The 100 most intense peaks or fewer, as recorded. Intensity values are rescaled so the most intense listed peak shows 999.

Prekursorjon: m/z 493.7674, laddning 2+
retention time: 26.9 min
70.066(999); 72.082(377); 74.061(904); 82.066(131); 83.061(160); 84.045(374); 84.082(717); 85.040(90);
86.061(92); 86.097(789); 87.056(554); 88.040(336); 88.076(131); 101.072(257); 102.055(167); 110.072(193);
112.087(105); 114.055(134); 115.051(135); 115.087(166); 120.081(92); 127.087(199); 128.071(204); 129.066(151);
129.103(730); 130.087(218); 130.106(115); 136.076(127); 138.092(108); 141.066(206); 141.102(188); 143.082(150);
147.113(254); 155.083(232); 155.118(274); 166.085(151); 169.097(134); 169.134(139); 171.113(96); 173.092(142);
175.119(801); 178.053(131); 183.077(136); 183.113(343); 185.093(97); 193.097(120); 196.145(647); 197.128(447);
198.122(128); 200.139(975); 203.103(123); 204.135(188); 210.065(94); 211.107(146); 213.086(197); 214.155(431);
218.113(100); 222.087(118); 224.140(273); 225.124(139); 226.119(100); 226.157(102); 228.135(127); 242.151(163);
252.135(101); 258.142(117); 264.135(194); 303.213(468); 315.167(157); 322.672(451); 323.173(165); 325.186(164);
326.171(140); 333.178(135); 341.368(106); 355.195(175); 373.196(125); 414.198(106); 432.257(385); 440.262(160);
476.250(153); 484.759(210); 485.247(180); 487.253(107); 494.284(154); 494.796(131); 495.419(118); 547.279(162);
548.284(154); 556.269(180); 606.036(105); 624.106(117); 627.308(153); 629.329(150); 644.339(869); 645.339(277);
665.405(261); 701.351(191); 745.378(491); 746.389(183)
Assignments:
175.12	y1+ +R
303.21	y2+ +K
432.26	y3+ +E
547.28	y4+ +D
644.34	y5+ +P
322.67	y5++
745.38	y6+ +T
373.20	y6++
242.15	b2+ +QL
627.31	y5-NH3+
224.14	b2-H2O+
225.12	b2-NH3+
325.19	b3-H2O+
326.17	b3-NH3+
101.07	a1+
214.16	a2+
484.76	parent-H2O++
485.25	parent-NH3++
70.07	P immonium
74.06	T immonium
84.05	E-H2O immonium
84.08	K-NH3 immonium
86.10	L/I immonium
88.04	D immonium
102.06	E immonium
112.09	R-NH3 immonium
323.17	y5++ 13C
645.34	y5+ 13C
What it could be:
1. QLTPDEKR [0.99]
Modifications: none; Molecular formula: C41H71N13O15; Precursor mass error: +1.0 ppm; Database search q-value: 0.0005; Observed mass: 985.520 Da

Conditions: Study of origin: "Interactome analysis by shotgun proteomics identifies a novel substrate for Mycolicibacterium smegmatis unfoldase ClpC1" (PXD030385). Sampled organism(s): Mycolicibacterium smegmatis MC2 155. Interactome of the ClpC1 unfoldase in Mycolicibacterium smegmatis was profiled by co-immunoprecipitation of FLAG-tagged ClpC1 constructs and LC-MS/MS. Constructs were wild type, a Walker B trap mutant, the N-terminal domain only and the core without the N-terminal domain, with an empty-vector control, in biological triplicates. Sample details: strain: MC2155; treatment: anti-FLAG co-immunoprecipitation. The protease used was trypsin. Instrument = Q Exactive.